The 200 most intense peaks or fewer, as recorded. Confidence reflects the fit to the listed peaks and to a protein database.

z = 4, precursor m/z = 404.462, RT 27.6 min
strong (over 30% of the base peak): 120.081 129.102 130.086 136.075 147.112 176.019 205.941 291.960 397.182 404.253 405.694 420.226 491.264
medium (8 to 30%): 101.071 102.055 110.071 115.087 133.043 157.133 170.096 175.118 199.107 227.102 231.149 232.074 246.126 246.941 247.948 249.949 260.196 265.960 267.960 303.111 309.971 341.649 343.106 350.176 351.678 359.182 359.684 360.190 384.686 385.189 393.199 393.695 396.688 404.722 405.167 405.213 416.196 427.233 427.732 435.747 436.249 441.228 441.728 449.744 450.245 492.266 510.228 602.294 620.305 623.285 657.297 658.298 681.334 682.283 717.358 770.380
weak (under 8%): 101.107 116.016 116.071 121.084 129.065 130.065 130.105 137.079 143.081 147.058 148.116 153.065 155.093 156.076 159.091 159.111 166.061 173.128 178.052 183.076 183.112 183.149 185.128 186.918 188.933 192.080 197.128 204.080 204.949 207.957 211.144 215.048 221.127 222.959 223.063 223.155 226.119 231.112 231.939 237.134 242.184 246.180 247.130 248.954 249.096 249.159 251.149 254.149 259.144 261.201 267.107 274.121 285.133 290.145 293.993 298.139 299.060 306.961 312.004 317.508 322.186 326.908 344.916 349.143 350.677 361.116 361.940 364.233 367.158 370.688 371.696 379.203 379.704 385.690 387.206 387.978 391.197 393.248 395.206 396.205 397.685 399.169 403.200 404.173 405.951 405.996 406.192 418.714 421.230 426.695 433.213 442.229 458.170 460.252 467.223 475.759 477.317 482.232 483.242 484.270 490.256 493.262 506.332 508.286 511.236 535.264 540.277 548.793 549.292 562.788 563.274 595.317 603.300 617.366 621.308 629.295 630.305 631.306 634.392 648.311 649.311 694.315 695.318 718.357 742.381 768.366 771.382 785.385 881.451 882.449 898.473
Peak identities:
| m/z | ion |
|---|---|
| 101.107 | a1 |
| 102.055 | Imm-E |
| 110.071 | Imm-H |
| 120.081 | Imm-F |
| 121.084 | Imm-F isotope |
| 129.102 | y1-18 |
| 130.086 | y1-17 |
| 130.105 | y1-18 isotope |
| 133.043 | Imm-C(cam) |
| 147.112 | y1 |
| 148.116 | y1 isotope |
| 242.184 | y2-18 |
| 259.144 | b2-17 |
| 260.196 | y2 |
| 261.201 | y2 isotope |
| 298.139 | internal PEA |
| 343.106 | internal EAC[Carbamidomethyl]-18 |
| 350.176 | y6-18^2 |
| 350.677 | y6-18^2 isotope |
| 359.182 | y6^2 |
| 359.684 | y6^2 isotope |
| 361.116 | internal EAC[Carbamidomethyl] |
| 384.686 | b6-17^2 |
| 385.189 | b6-17^2 isotope |
| 385.690 | b6-17^2 2nd isotope |
| 391.197 | b3 |
| 393.199 | b6^2 |
| 420.226 | y3 |
| 421.230 | y3 isotope |
| 441.228 | b7-17^2 |
| 441.728 | b7-17^2 isotope |
| 442.229 | b7-17^2 2nd isotope |
| 449.744 | b7^2 |
| 450.245 | b7^2 isotope |
| 458.170 | internal PEAC[Carbamidomethyl] |
| 491.264 | y4 |
| 492.266 | y4 isotope |
| 508.286 | internal KEHI |
| 510.228 | internal DKEH |
| 511.236 | internal DKEH isotope |
| 562.788 | b9^2 |
| 602.294 | y5-18 |
| 603.300 | y5-18 isotope |
| 620.305 | y5 |
| 621.308 | y5 isotope |
| 717.358 | y6 |
| 718.357 | y6 isotope |
| 768.366 | b6-17 |
| 785.385 | b6 |
| 881.451 | b7-17 |
| 882.449 | b7-17 isotope |
| 898.473 | b7 |
Assignment: KFDKEHIPEAC[Carbamidomethyl]LK
Confidence in the match: 99%
Modifications: carbamidomethylation on C11
Elemental formula: C72H115N19O21S
Explained intensity: 40%
Bonds covered: 8 of 12
Protein match: Dynein axonemal heavy chain 17 (DNAH17, Q9UFH2)
Observed mass: 1613.819 Da

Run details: The biological source of the sample is Homo sapiens. The sample: material: ejaculated spermatozoa. The digestion used trypsin. For these spectra the fragmentation method was HCD.